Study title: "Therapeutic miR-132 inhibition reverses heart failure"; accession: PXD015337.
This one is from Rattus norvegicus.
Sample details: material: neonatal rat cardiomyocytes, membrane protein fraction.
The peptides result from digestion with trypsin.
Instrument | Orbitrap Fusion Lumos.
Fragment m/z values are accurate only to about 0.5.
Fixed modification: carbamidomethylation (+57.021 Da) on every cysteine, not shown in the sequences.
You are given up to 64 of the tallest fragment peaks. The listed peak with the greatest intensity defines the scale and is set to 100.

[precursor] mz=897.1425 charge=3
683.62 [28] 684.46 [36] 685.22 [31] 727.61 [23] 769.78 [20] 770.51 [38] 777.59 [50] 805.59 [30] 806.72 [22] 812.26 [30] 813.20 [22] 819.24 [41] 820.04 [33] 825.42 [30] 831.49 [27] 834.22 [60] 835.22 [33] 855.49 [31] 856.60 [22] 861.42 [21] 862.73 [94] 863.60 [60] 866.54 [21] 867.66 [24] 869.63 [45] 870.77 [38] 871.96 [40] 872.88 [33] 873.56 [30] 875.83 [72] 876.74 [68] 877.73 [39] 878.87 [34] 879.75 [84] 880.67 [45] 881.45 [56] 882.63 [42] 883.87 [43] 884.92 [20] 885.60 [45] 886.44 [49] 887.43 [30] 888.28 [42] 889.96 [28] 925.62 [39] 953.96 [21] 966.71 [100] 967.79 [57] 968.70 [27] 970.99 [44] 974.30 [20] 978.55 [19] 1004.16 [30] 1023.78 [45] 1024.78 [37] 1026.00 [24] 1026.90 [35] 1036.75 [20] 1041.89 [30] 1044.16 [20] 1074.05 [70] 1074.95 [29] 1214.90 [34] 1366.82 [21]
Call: VVGYFVSGCDPAIMGIGPVPAITGALK
Assignment confidence: 60%
Peaks accounted for: 770.51 [y8] | 869.63 [y9 +V] | 966.71 [y10 +P] | 1023.78 [y11 +G] | 861.42 [y18(2+)] | 683.62 [b13(2+)] | 777.59 [b15(2+) +MG] | 834.22 [b16(2+) +I] | 862.73 [b17(2+) +G] | 967.79 [y10 iso1] | 1024.78 [y11 iso1]